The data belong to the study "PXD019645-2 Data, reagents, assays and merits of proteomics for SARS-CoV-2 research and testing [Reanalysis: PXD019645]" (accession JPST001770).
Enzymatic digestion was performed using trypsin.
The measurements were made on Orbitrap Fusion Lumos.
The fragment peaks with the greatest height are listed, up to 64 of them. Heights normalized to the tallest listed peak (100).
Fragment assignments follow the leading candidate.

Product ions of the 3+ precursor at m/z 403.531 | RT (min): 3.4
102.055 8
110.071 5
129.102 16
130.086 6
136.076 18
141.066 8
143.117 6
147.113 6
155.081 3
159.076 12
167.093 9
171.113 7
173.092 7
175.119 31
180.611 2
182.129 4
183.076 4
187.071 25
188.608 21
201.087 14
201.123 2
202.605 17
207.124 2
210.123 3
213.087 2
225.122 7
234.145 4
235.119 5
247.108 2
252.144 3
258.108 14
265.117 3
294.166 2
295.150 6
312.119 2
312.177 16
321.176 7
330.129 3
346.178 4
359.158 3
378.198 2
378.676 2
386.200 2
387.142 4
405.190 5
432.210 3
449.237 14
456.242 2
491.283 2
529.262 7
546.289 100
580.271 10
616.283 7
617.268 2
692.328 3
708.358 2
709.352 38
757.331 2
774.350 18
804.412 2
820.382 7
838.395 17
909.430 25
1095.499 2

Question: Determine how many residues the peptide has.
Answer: Residue count: 10.

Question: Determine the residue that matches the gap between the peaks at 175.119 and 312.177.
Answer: Difference 137.058, in line with histidine (H) (residue mass 137.059).

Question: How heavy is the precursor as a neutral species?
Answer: 1207.571 Da, found by subtracting 1.00728 from the m/z and multiplying the difference by 3.

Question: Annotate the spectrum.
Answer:
175.119 y1
312.177 y2
449.237 y3
225.122 y3^2+
546.289 y4
709.352 y5
838.395 y6
909.430 y7
1095.499 y9
171.113 b2
294.166 y2-H2O
295.150 y2-NH3
432.210 y3-NH3
529.262 y4-NH3
692.328 y5-NH3
820.382 y6-H2O
143.117 a2
159.076 int(GE-CO)
173.092 int(EA-CO)
183.076 int(EA-H2O)
187.071 int(GE)
201.087 int(EA)
207.124 int(PH-CO)
235.119 int(PH)
258.108 int(GEA)
312.119 int(EAE-H2O)
330.129 int(EAE)
102.055 imm(E)
110.071 imm(H)
136.076 imm(Y)

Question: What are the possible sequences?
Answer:
1. LGEAEYPHHR | high, 99%

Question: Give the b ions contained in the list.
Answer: b2.